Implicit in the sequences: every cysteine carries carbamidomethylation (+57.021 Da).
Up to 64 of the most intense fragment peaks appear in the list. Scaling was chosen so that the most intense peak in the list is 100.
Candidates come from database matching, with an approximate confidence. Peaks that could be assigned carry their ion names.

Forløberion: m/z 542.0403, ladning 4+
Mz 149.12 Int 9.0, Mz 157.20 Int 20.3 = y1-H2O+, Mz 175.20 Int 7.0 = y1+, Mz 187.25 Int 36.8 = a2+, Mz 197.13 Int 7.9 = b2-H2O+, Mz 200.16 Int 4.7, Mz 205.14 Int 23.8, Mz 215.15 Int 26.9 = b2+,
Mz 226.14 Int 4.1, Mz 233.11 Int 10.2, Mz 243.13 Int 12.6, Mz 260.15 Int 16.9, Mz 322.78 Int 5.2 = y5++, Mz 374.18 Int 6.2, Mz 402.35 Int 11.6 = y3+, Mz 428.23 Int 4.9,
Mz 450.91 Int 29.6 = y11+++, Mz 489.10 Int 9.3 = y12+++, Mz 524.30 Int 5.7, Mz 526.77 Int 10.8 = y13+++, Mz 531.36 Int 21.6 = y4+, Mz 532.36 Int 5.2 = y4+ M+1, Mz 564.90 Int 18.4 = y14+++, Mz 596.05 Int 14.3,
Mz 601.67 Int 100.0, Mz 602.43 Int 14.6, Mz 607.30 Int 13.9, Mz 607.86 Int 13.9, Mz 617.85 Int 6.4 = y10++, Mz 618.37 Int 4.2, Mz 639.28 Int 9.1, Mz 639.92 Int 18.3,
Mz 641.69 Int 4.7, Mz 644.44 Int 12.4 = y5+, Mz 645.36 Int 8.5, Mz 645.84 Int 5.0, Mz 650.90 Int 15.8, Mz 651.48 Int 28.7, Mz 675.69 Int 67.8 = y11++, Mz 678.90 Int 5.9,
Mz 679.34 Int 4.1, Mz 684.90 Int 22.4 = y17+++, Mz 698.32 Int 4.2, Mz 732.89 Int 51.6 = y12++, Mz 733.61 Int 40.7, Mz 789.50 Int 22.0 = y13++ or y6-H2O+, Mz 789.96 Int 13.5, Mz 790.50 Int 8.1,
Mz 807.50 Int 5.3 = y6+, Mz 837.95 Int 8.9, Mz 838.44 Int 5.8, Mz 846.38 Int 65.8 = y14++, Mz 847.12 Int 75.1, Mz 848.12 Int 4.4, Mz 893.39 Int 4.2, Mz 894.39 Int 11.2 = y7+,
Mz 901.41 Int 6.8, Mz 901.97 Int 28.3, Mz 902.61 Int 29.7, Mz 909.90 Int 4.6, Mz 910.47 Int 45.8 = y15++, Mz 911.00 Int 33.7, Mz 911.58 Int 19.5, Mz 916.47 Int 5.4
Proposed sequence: ITMQNLN[Deamidated]DRLASYLEKVR (confidence 90%)
Calculated mass: 2164.1310 Da
Mass error: +0.5 ppm
Share of listed intensity explained: 44%
Source protein: Keratin, type I cytoskeletal 13 (KRT13, P13646)
Organism: Homo sapiens
Neutral mass: 2164.132 Da
Order not shown by the fragments: R9-A11, K16-V17

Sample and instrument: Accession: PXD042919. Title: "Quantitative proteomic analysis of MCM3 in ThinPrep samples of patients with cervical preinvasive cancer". The sample was obtained from Homo sapiens. Recorded for this sample: material: cervical cytology cells (ThinPrep liquid-based sample); method: Orbitrap Fusion Lumos, DDA. Digestion of the proteins employed trypsin. The fragment scans are low resolution (about ±0.5 m/z).